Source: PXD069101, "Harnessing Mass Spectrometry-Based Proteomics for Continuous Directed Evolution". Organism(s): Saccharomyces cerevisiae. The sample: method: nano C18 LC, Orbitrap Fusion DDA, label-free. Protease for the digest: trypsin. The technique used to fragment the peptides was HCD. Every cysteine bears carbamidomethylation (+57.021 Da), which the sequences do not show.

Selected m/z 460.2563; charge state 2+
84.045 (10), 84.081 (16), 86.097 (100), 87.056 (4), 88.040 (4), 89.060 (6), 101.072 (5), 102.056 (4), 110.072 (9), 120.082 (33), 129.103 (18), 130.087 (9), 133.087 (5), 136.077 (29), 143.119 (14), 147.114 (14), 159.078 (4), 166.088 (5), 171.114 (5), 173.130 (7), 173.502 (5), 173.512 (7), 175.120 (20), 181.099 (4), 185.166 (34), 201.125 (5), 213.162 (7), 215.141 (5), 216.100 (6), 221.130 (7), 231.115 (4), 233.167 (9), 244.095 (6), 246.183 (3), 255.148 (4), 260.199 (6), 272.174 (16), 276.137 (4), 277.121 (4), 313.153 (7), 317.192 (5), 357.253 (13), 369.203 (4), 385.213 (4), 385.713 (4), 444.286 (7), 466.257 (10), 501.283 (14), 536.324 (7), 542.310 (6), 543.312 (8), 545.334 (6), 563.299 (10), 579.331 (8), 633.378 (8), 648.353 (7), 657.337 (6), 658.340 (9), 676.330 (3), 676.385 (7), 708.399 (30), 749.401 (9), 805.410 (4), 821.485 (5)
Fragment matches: immonium L/I (86.097), immonium F (120.082), y1+ (175.120), y2+ (272.174), y4+ (501.283), a2+ (143.119), immonium Q-NH3 (84.045), y6+ (749.401), y5+ (648.353), immonium Q (101.072), b2+ (171.114), y2-NH3+ (255.148)
Putative peptide: GLTFTQPR (99%)
Molecular formula: C41H66N12O12; Bonds covered: 5 of 7; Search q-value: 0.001; From protein: BEM1-interacting protein 2 (BOI2, P39969); Species: Saccharomyces cerevisiae; Observed mass: 918.498 Da; Residues whose order the peaks leave open: G1-L2, T5-Q6